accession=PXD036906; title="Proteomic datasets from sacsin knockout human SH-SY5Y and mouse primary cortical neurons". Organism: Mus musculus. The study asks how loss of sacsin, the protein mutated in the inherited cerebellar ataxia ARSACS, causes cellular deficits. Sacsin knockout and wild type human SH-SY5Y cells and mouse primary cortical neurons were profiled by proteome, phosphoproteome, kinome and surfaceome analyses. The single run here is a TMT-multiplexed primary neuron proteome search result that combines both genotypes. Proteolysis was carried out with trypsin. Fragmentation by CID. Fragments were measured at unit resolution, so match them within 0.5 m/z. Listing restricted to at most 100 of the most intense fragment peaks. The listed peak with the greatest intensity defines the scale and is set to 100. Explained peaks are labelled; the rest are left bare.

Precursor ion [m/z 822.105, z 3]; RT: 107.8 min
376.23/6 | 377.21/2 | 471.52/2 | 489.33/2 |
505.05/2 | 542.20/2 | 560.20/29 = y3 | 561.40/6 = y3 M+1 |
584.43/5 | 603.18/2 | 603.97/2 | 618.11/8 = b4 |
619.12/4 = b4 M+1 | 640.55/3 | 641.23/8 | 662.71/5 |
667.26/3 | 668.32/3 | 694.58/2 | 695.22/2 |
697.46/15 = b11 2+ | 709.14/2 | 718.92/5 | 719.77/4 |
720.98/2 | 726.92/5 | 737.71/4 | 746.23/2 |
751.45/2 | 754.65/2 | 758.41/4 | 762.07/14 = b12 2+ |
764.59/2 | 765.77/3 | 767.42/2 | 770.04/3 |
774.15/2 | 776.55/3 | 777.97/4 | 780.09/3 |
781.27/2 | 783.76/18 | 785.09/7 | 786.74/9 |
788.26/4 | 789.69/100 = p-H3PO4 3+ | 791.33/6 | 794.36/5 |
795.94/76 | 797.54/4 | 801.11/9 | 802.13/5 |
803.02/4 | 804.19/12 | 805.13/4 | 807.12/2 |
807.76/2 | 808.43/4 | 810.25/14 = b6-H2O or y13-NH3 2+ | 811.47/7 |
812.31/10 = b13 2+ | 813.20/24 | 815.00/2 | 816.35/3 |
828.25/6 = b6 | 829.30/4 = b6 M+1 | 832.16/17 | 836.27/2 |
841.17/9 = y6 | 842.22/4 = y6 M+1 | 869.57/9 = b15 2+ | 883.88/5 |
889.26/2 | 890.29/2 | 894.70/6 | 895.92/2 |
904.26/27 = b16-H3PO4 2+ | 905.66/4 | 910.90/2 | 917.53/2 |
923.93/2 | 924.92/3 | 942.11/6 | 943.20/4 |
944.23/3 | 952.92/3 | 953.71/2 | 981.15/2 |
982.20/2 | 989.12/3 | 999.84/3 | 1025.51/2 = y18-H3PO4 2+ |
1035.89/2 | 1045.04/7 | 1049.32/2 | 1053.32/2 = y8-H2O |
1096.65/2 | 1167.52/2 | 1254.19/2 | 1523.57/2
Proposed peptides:
* [TMT6plex]-SSDVPLPLELLETGGS[Phospho]PSK[TMT6plex]	99%
Modifications: a TMT 6/10/11-plex tag on the N-terminus, phosphorylation on S16 and a TMT 6/10/11-plex tag on K19
Molecular formula: C100[13C]8H181N22[15N]2O38P
Calculated monoisotopic mass: 2463.2915 Da
Bonds covered: 7 of 18
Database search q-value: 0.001
Protein match: Serine/threonine-protein kinase Nek1 (Nek1, P51954)
Residues the ladder does not order: S1-V4, P5-L6, P7-L11, P17-K19